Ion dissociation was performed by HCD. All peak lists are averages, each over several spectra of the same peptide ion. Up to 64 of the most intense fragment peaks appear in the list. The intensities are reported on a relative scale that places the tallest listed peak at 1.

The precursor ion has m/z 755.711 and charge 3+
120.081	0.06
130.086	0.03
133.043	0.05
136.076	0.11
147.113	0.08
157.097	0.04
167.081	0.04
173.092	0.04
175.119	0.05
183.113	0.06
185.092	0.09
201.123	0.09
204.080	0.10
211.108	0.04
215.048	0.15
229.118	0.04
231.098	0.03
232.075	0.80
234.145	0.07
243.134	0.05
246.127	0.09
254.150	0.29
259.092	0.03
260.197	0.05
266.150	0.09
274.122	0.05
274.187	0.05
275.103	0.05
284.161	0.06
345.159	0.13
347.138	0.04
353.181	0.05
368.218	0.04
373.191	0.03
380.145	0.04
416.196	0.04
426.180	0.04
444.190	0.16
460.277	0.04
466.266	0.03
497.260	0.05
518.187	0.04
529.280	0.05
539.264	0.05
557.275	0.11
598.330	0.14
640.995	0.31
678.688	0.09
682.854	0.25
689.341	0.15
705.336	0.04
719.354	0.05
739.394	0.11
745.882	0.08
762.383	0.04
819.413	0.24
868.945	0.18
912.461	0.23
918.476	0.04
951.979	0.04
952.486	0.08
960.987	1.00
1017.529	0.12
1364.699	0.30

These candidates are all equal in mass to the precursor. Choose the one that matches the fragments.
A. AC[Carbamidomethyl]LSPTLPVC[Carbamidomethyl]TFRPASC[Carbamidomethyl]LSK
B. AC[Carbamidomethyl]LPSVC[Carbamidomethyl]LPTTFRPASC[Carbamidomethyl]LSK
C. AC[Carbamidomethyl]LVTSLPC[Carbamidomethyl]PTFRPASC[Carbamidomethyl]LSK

AC[Carbamidomethyl]LPSVC[Carbamidomethyl]LPTTFRPASC[Carbamidomethyl]LSK, labeled B. Matched b and y ion counts: 9 for A, 14 for B and 8 for C.

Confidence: secure, 99%
Peak assignments:
960.987 y17^2
232.075 b2
640.995 y17^3
1364.699 y12
682.854 y12^2
819.413 y14^2
912.461 y16^2
868.945 y15^2
444.190 internal PSVC[Carbamidomethyl]
345.159 b3
1017.529 y18^2
557.275 internal PSVC[Carbamidomethyl]L
739.394 y13^2
204.080 a2
185.092 internal PS
678.688 y18^3
266.150 internal PSV-H2O
201.123 internal LS
246.127 internal C[Carbamidomethyl]L-CO
147.113 y1
952.486 y17-H2O^2 M+1
234.145 y2
284.161 internal PSV
120.081 immonium F
183.113 internal LS-H2O
274.122 internal C[Carbamidomethyl]L
133.043 immonium C(cam)
762.383 y7
167.081 internal PS-H2O
951.979 y17-H2O^2
347.138 internal SVC[Carbamidomethyl]
918.476 y8
157.097 internal PS-CO
130.086 y1-NH3
373.191 internal VC[Carbamidomethyl]L